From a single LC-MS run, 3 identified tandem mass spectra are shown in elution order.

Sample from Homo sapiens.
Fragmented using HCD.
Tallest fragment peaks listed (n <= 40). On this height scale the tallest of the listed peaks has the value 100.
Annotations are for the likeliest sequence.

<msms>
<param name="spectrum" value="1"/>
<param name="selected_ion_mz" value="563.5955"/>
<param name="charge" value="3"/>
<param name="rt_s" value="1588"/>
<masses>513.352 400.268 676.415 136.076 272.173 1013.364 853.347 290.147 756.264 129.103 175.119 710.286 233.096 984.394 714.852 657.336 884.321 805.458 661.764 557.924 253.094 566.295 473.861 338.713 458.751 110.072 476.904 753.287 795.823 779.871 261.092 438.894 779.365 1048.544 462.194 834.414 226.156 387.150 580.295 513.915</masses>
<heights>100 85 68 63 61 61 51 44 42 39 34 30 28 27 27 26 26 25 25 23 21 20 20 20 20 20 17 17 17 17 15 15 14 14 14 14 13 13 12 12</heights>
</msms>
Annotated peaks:
mz,ion
513.35,y4
400.27,y3
676.42,y5
136.08,imm. Y
272.17,y2
1013.36,b8
756.26,b6
175.12,y1
233.10,a2
714.85,y11²⁺
657.34,y10²⁺
884.32,b7
805.46,y6
557.92,parent-NH3³⁺
253.09,internal-DH
338.71,y5²⁺
458.75,y7-NH3²⁺
110.07,imm. H
476.90,y11³⁺
779.87,y12²⁺ M+1
261.09,b2
779.37,y12²⁺
1048.54,y8
226.16,internal-KP
580.30,y9-NH3²⁺
ID: MEDHQDQEYIKPR
ID confidence: confident
Protein: UBX domain-containing protein 2B (UBXN2B, Q14CS0); Protein positions: 197-209; Taxon: Homo sapiens

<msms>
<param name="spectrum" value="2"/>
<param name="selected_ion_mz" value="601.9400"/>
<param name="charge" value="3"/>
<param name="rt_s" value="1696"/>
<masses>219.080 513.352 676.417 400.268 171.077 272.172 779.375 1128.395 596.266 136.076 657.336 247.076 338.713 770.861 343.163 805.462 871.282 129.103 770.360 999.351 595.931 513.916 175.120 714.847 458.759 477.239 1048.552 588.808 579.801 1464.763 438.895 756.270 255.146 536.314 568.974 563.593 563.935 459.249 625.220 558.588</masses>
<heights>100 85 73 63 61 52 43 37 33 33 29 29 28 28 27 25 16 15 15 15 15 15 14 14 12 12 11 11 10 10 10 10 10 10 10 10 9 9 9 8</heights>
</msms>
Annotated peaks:
mz,ion
219.08,a2
513.35,y4
676.42,y5
400.27,y3
272.17,y2
779.38,y12²⁺
1128.40,b9
596.27,parent-NH3³⁺
136.08,imm. Y
657.34,y10²⁺
247.08,b2
338.71,y5²⁺
770.86,y12-NH3²⁺
805.46,y6
871.28,b7
770.36,y12-H2O²⁺
999.35,b8
595.93,parent-H2O³⁺
175.12,y1
714.85,y11²⁺
1048.55,y8
588.81,y9²⁺
579.80,y9-H2O²⁺
756.27,b6
255.15,y2-NH3
563.59,y13³⁺
ID: DMEDHQDQEYIKPR
ID confidence: confident
Protein: UBX domain-containing protein 2B (UBXN2B, Q14CS0); Protein positions: 196-209; Taxon: Homo sapiens

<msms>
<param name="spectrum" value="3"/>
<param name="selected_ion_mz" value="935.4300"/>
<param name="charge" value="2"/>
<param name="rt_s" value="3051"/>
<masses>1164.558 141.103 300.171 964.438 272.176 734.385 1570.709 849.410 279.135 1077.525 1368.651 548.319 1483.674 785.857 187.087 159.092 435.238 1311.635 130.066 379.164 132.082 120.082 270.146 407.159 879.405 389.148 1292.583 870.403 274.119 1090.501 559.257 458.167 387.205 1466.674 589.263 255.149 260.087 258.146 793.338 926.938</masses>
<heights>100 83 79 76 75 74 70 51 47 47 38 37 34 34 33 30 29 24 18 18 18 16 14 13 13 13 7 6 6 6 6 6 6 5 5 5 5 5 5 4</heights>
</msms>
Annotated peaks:
mz,ion
1164.56,y10
300.17,b2
964.44,y8
272.18,a2
734.39,y6
1570.71,y14
849.41,y7
279.14,y2
1077.53,y9
1368.65,y12
548.32,y4
1483.67,y13
785.86,y14²⁺
159.09,imm. W
435.24,y3
1311.64,y11
120.08,imm. F
407.16,internal-SN(deam)GF
389.15,internal-WSN(deam)
274.12,internal-WS
559.26,b5
387.21,b3
260.09,internal-SN(deam)G
ID: LWSN(deam)GFSLDDGELRPY
ID confidence: fairly confident
Protein: UBX domain-containing protein 2B (UBXN2B, Q14CS0); Protein positions: 148-163; Taxon: Homo sapiens